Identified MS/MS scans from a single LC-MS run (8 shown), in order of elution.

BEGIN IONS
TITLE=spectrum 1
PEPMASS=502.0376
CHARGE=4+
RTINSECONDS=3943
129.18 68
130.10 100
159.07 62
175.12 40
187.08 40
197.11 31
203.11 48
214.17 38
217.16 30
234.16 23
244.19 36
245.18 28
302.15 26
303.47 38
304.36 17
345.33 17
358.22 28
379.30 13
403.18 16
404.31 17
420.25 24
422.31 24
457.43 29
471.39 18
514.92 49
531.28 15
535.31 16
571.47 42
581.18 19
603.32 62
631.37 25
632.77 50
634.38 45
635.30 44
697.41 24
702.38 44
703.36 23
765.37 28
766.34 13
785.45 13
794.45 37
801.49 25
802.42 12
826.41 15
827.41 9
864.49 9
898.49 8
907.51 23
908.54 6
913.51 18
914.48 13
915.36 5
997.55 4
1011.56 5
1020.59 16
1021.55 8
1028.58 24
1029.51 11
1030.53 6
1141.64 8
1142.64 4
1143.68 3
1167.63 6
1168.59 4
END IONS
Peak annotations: y2 at 244.19, y6 at 697.41, y7 at 826.41, y8 at 913.51, y8++ at 457.43, y9 at 1028.58, y9++ at 514.92, y10 at 1141.64, y10++ at 571.47, b5 at 535.31, b6 at 634.38, b7 at 765.37, b8 at 864.49, y9-NH3 at 1011.56, a4 at 379.30, a2 or y1-H2O at 129.18, b7 13C at 766.34, y7 13C at 827.41, y8 13C at 914.48, y9 13C at 1029.51, y10 13C at 1142.64
Top candidate: GVLHQVMVLDSEALRIPK
Match confidence: 0.99
Matched intensity: 30%
Observed mass: 2004.121 Da
Residues the ladder does not order: G1-Q5, A13-I16, P17-K18

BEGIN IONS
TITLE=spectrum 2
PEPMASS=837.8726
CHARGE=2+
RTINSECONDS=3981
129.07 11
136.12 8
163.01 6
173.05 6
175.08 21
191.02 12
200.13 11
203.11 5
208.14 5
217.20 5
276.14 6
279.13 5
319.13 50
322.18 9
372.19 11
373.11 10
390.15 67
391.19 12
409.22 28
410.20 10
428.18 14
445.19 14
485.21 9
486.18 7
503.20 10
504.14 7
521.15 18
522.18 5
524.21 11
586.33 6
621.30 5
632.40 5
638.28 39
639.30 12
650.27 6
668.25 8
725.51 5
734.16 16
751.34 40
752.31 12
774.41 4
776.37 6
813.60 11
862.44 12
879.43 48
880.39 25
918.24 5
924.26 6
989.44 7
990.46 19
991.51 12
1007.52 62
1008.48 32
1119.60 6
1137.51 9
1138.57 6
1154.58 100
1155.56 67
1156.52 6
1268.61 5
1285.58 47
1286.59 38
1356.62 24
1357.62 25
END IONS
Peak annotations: y1 at 175.08, y2 at 322.18, y3 at 409.22, y4 at 524.21, y5 at 638.28, y6 at 751.34, y7 at 879.43, y8 at 1007.52, y9 at 1154.58, y10 at 1285.58, y11 at 1356.62, b2 at 191.02, b3 at 319.13, b4 at 390.15, b5 at 521.15, b6 at 668.25, b8 at 924.26, y5-NH3 at 621.30, y7-NH3 at 862.44, y8-H2O at 989.44, y8-NH3 at 990.46, y9-NH3 at 1137.51, y10-NH3 at 1268.61, b2-H2O at 173.05, b4-H2O at 372.19, b5-H2O at 503.20, b6-H2O at 650.27, a2 at 163.01, y3 13C at 410.20, b5 13C at 522.18, y5 13C at 639.30, y6 13C at 752.31, y7 13C at 880.39, y8-NH3 13C at 991.51, y8 13C at 1008.48, y9-NH3 13C at 1138.57, y9 13C at 1155.56, y10 13C at 1286.59, y11 13C at 1357.62
Top candidate: SCQAMFQQINDSFR
Match confidence: 0.90
Observed mass: 1673.731 Da

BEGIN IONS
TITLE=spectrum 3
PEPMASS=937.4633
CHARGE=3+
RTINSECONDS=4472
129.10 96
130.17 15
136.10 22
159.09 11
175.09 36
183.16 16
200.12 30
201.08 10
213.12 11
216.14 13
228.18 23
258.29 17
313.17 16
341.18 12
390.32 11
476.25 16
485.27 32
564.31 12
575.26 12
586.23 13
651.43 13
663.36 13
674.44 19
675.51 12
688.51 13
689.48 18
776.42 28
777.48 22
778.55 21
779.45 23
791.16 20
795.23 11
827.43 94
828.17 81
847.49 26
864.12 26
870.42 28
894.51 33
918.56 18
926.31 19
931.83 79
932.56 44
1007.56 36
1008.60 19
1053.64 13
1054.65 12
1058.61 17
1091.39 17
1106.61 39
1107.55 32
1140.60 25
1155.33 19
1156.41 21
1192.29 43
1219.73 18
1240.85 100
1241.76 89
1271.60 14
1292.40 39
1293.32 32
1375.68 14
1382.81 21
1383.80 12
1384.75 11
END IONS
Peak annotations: y1 at 175.09, y4 at 564.31, y5 at 663.36, y8 at 1053.64, y9 at 1140.60, y10 at 1271.60, y20++ at 1192.29, y20+++ at 795.23, y21++ at 1240.85, b3-H2O at 313.17, b16-H2O++ or y22+++ at 870.42, prec-H2O+++ at 931.83, W immonium at 159.09
Top candidate: DSKPPGNLKECSPWMSDFKVEFLR
Match confidence: 0.90
Observed mass: 2809.368 Da

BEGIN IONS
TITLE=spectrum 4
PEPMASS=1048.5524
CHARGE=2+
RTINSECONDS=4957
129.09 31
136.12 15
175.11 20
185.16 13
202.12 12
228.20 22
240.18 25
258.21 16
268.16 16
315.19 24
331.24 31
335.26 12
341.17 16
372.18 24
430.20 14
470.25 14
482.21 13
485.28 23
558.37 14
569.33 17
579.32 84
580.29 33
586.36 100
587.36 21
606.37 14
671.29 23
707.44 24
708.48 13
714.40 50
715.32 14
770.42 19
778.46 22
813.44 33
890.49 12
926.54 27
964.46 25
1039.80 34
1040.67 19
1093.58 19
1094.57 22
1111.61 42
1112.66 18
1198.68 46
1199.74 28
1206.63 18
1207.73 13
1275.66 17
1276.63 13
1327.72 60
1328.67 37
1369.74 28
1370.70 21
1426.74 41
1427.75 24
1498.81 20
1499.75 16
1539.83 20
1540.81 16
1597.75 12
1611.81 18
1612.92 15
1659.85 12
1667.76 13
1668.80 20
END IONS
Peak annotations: y3 at 335.26, y4 at 482.21, y5 at 579.32, y6 at 707.44, y7 at 778.46, y8 at 964.46, y9 at 1093.58, y10 at 1206.63, y11 at 1369.74, y12 at 1498.81, y13 at 1611.81, b2 at 258.21, b3 at 372.18, b4 at 485.28, b7 at 890.49, y1-H2O at 129.09, b2-H2O at 240.18, b13-NH3 at 1597.75, prec-H2O++ at 1039.80, Y immonium at 136.12, y5 13C at 580.29, y6 13C at 708.48, y10 13C at 1207.73, y11 13C at 1370.70, y13 13C at 1612.92
Top candidate: EKNILEYLEWAKPFTSK
Match confidence: 0.99
Matched intensity: 37%
Observed mass: 2095.090 Da
Residues the ladder does not order: E1-K2, T15-K17

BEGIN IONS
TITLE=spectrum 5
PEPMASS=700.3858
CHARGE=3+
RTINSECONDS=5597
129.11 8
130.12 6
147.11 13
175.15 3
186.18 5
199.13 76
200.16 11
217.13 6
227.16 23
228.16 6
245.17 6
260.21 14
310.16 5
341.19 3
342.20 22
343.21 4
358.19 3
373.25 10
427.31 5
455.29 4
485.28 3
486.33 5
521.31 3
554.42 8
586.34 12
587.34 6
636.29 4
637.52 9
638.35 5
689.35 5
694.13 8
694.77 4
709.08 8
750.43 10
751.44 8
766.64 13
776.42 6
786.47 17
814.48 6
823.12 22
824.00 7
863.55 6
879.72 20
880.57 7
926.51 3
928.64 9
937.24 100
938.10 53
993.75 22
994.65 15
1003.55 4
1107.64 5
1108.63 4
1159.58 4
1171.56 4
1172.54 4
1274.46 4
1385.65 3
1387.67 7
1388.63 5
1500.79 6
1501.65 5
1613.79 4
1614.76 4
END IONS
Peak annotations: y1 at 147.11, y2 at 260.21, y3 at 373.25, y4 at 486.33, y9 at 1003.55, y12++ at 709.08, y13++ at 766.64, y14++ at 823.12, y15++ at 879.72, y16++ at 937.24, y17++ at 993.75, b2 at 227.16, b3 at 342.20, b4 at 455.29, b13 at 1500.79, b14 at 1613.79, y1-H2O at 129.11, a2 at 199.13, a4 at 427.31, b13 13C at 1501.65, b14 13C at 1614.76
Top candidate: IIDLIDREQGEDCLLLLK
Match confidence: 0.90
Observed mass: 2098.136 Da

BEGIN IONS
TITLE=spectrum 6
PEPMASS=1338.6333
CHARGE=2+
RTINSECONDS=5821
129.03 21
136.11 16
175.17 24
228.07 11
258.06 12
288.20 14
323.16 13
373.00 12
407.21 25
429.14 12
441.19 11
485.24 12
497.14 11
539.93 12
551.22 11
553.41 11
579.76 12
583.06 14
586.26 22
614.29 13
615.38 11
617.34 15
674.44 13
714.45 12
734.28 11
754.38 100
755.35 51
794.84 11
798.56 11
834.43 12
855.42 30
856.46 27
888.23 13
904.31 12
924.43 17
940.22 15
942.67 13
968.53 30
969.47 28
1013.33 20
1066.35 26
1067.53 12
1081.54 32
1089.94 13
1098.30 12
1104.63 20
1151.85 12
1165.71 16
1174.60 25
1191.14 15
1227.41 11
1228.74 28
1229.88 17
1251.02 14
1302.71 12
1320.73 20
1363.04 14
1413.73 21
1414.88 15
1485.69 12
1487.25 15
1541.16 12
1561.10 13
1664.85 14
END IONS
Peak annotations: y1 at 175.17, y3 at 407.21, y6 at 754.38, y7 at 855.42, y8 at 968.53, y9 at 1081.54, y10 at 1228.74, y12 at 1413.73, b9 at 1013.33, y2-H2O at 258.06, b8-H2O at 924.43, Y immonium at 136.11, y6 13C at 755.35, y10 13C at 1229.88, y12 13C at 1414.88
Top candidate: FGSTQEYEACFGQFILTPHIMTR
Match confidence: 0.90
Observed mass: 2675.252 Da

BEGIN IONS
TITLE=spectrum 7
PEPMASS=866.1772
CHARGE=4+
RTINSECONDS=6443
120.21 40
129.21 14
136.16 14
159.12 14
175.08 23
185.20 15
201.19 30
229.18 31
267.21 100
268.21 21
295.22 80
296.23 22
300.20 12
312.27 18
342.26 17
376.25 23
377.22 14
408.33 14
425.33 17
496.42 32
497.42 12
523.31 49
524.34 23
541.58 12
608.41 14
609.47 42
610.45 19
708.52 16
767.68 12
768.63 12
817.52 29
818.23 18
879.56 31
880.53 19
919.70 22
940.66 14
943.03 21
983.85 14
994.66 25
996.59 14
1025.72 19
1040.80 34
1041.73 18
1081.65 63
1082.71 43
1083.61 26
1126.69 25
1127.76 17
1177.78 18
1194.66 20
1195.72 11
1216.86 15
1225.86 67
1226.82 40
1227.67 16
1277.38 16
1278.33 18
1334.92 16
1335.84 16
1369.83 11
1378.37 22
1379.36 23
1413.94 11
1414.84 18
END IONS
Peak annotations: y1 at 175.08, y2 at 312.27, y3 at 425.33, y4 at 496.42, y5 at 609.47, y6 at 708.52, y8 at 879.56, y9 at 994.66, y10 at 1081.65, y10++ at 541.58, y11 at 1194.66, y17++ at 940.66, y19++ at 1025.72, y21++ at 1126.69, y23++ at 1225.86, y23+++ at 817.52, y24++ at 1277.38, y25++ at 1334.92, y26++ at 1378.37, y27++ at 1413.94, y27+++ at 943.03, b2 at 295.22, b3 at 408.33, b4 at 523.31, y23-H2O++ at 1216.86, a2 at 267.21, a5 at 608.41, F immonium at 120.21, y4 13C at 497.42, b4 13C at 524.34, y5 13C at 610.45, y8 13C at 880.53, y10 13C at 1082.71, y11 13C at 1195.72
Top candidate: FFLDIASDCPTSDAVNHSLSFISDGNVLALHR
Match confidence: 0.90
Observed mass: 3460.680 Da

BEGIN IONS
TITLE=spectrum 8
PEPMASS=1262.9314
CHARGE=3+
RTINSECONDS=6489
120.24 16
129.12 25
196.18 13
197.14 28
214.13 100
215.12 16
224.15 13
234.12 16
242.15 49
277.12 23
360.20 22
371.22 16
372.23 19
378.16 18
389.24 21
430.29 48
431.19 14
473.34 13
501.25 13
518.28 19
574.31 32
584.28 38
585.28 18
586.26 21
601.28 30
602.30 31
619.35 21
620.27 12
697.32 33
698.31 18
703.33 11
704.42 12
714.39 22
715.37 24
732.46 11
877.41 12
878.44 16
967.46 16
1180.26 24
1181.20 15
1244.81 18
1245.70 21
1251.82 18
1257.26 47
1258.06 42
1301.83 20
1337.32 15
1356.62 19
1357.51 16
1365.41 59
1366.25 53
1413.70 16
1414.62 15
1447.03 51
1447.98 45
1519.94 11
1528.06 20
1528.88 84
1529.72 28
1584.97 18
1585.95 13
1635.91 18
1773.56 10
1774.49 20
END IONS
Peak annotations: y2 at 234.12, y4 at 430.29, y6 at 574.31, y7 at 703.33, y9 at 967.46, y12 at 1356.62, y13 at 1413.70, y22++ at 1180.26, y23++ at 1244.81, y26++ at 1365.41, y27++ at 1447.03, y28++ at 1528.06, y29++ at 1584.97, y32++ at 1773.56, b2 at 242.15, b3 at 389.24, b4 at 518.28, b5 at 619.35, b6 at 732.46, y1-H2O at 129.12, b2-H2O at 224.15, b3-H2O at 371.22, b3-NH3 at 372.23, b4-NH3 at 501.25, b5-H2O at 601.28, b5-NH3 at 602.30, b6-H2O at 714.39, b6-NH3 at 715.37, b7-H2O at 877.41, b7-NH3 at 878.44, a2 at 214.13, a6 at 704.42, prec-H2O+++ at 1257.26, F immonium at 120.24, y4 13C at 431.19, y12 13C at 1357.51, y13 13C at 1414.62
Top candidate: QIFETIYYGALEASCDLAKEQGPYETYEGSPVSK
Match confidence: 0.90
Observed mass: 3785.772 Da

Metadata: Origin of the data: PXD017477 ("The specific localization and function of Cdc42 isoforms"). The sample was obtained from Homo sapiens. The sample: strain: HEK; material: cell lysate; extract: GFP-Trap immunoprecipitation, on-bead trypsin/LysC digest; time: 2 days after transfection. Proteins were subjected to digestion with trypsin. Spectra were acquired by HCD fragmentation; the instrument was Orbitrap Fusion. The fragment scans are low resolution (about ±0.5 m/z).